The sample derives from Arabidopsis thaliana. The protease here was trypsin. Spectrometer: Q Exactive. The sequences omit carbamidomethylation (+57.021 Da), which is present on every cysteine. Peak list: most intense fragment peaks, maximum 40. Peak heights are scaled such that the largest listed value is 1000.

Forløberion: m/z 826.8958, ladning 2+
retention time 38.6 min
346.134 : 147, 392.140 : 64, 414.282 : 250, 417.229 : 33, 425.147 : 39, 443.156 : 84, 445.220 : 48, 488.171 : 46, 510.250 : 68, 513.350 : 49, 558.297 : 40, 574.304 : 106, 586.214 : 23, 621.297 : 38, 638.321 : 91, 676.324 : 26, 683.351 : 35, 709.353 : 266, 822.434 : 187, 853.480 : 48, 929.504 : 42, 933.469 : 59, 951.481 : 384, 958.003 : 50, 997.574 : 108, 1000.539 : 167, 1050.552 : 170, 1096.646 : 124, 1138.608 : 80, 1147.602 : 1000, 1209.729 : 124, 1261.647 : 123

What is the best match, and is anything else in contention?
EDFNPVEIAQAYEK [0.99]

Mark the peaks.
510.250	y(4)
638.321	y(5)
709.353	y(6)
822.434	y(7)
951.481	y(8)
1050.552	y(9)
1147.602	y(10)
574.304	y(10)++
1261.647	y(11)
392.140	b(3)
621.297	y(5)-NH3
933.469	y(8)-H2O
488.171	b(4)-H2O
586.214	b(5)-NH3
Probable co-eluting peptide: AVSIKPEAGVEGLNIADNAAQLIGK [z=3] - b(9) 853.480, y(9) 929.504, y(10) 1000.539, b(12) 1138.608